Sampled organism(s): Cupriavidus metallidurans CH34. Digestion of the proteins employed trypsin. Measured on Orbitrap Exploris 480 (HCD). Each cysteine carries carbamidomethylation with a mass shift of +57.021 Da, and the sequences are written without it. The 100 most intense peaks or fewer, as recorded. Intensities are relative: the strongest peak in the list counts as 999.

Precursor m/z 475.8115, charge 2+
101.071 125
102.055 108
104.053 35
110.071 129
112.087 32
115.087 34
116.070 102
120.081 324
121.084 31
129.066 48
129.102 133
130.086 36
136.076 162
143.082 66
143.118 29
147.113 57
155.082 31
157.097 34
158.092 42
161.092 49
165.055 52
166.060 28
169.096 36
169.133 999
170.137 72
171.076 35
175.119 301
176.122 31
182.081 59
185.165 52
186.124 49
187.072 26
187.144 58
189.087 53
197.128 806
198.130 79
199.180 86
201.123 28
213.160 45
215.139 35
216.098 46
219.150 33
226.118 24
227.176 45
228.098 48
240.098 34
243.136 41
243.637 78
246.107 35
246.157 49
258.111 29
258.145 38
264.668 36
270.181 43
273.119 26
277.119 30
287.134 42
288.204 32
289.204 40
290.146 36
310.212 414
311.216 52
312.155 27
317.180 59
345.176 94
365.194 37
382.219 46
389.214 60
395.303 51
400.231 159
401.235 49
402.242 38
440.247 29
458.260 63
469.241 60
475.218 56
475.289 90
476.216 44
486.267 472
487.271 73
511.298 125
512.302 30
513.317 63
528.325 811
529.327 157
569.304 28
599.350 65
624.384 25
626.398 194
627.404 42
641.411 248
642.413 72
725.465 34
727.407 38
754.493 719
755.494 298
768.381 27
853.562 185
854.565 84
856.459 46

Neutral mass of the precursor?
949.608 Da, from (m/z − 1.00728) × 2.

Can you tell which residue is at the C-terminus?
Lysine, symbol K.

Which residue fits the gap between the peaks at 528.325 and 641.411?
The distance between the peaks is 113.086, which fits the residue mass of leucine or isoleucine (L/I), 113.084.

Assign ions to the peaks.
ion	m/z
y1	147.113
y4	528.325
y4²⁺	264.668
y5	641.411
y6	754.493
y7	853.562
b2	197.128
b3	310.212
y1-H2O	129.102
y1-NH3	130.086
y4-NH3	511.298
y5-NH3	624.384
a2	169.133
int VL-CO	185.165
int LI-CO	199.180
int VL	213.160
int PQ	226.118
int LI	227.176
int PQR	382.219
Q immonium	101.071
R-NH3 immonium	112.087
a2 iso1	170.137
b2 iso1	198.130
b3 iso1	311.216
y4-NH3 iso1	512.302
y4 iso1	529.327
y5 iso1	642.413
y6 iso1	755.494
y7 iso1	854.565

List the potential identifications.
PVLIPQRK
Estimated confidence: 0.99

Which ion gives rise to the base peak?
The peak at m/z 169.133 is a2: the first 2 residues (PV), charge 1+, minus CO.